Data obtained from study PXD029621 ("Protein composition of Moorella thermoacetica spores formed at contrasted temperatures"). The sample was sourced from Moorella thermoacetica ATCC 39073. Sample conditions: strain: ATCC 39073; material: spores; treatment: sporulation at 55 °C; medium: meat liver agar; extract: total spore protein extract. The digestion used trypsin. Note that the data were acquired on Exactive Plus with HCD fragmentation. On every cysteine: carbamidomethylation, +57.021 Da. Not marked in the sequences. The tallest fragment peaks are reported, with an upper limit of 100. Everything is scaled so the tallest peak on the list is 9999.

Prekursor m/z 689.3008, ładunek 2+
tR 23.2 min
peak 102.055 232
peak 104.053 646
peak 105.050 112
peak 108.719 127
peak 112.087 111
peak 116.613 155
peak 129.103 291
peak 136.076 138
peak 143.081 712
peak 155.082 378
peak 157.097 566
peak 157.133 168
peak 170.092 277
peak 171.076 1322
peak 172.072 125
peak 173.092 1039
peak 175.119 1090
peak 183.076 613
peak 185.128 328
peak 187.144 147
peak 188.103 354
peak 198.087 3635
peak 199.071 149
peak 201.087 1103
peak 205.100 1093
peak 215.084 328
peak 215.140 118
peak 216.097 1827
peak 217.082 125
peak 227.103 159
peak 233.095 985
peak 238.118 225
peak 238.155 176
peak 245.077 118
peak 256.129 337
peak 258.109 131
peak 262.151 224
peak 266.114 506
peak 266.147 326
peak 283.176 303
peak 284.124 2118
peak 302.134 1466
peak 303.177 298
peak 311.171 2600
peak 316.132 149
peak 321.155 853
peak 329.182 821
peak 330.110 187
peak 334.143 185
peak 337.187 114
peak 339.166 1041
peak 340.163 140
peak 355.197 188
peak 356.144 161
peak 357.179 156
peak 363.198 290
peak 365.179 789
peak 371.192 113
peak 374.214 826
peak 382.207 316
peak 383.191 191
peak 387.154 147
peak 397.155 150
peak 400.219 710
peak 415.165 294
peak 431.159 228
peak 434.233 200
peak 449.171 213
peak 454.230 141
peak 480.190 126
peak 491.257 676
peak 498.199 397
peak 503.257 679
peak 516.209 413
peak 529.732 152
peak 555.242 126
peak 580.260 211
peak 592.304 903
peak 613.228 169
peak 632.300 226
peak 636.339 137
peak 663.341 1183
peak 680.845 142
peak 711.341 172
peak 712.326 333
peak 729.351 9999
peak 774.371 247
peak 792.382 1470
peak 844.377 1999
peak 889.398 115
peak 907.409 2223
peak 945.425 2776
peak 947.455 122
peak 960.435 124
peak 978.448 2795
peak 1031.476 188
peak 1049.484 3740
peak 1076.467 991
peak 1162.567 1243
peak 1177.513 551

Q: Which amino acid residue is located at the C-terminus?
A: Arginine, symbol R.

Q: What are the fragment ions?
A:
175.119 → y1
303.177 → y2
374.214 → y3
503.257 → y4
632.300 → y5
729.351 → y6
365.179 → y6++
844.377 → y7
945.425 → y8
1076.467 → y9
1177.513 → y10
201.087 → b2
302.134 → b3
711.341 → y6-H2O
712.326 → y6-NH3
529.732 → y9-H2O++
580.260 → y10-H2O++
183.076 → b2-H2O
284.124 → b3-H2O
415.165 → b4-H2O
516.209 → b5-H2O
102.055 → a1
173.092 → a2
199.071 → TD-H2O internal
205.100 → TM-CO internal
215.084 → TM-H2O internal
217.082 → TD internal
227.103 → PE internal
233.095 → TM internal
316.132 → TMT-H2O internal
334.143 → TMT internal
356.144 → PEE internal
449.171 → TMTD internal
555.242 → PEEAQ internal
104.053 → imm(M)
112.087 → imm(R-NH3)

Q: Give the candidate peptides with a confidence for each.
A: EATMTDPEEAQR
Posterior probability: 99%